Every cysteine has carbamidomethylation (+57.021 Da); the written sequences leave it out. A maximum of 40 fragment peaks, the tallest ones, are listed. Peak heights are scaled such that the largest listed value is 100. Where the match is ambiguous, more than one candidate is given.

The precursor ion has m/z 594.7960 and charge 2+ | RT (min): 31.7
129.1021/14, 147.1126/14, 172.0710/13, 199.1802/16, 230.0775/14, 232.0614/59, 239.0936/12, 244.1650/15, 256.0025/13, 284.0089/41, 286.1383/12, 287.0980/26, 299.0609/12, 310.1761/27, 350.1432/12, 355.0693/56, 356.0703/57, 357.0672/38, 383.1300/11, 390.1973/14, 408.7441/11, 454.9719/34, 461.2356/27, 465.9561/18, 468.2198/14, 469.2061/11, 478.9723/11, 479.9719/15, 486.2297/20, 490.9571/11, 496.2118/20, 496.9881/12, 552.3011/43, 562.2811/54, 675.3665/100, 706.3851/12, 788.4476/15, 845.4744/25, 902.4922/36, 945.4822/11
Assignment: GGGDGGILTANEK
Match probability: 99%
Next best: none close
Mods: none
Molecular formula: C48H81N15O20
Monoisotopic mass: 1187.5782 Da
Bonds covered: 9 of 12
Protein match: Keratin, type I cytoskeletal 9 (KRT9, P35527)
Protein's organism: Homo sapiens
Residues the ladder does not order: N11-E12
Identified fragments: 129.1021 -> y1-H2O, 147.1126 -> y1, 172.0710 -> b3, 230.0775 -> internal GGD, 287.0980 -> b4, 383.1300 -> b6-H2O, 390.1973 -> y3, 461.2356 -> y4, 496.2118 -> b7-H2O, 562.2811 -> y5, 675.3665 -> y6, 788.4476 -> y7, 845.4744 -> y8, 902.4922 -> y9

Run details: Sample: Homo sapiens. The data were collected using HCD fragmentation.